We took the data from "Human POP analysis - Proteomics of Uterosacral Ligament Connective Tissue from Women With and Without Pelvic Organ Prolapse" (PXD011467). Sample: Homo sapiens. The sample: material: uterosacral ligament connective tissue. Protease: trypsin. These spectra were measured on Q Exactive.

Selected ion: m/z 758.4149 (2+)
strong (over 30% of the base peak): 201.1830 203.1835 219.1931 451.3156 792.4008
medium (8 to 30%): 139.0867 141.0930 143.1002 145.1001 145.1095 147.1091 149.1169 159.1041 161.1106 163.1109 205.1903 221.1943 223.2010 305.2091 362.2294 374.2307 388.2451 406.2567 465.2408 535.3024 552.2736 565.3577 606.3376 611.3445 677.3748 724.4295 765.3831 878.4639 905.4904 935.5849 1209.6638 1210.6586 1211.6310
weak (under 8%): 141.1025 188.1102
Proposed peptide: (itraq8)-TEAADLC(cam)K(itraq8)
Reliability: 99%
Calculated mass: 1514.8224 Da | Error: -4.7 ppm | Cleavages seen: 7 of 7 | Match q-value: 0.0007 | Organism: Homo sapiens | Neutral mass: 1514.815 Da
Explained peaks: 305.21 is tag ion, 406.26 is b1+, 451.32 is y1+, 535.30 is b2+, 606.34 is b3+, 611.34 is y2+, 677.37 is b4+, 724.43 is y3+, 792.40 is b5+, 905.49 is b6+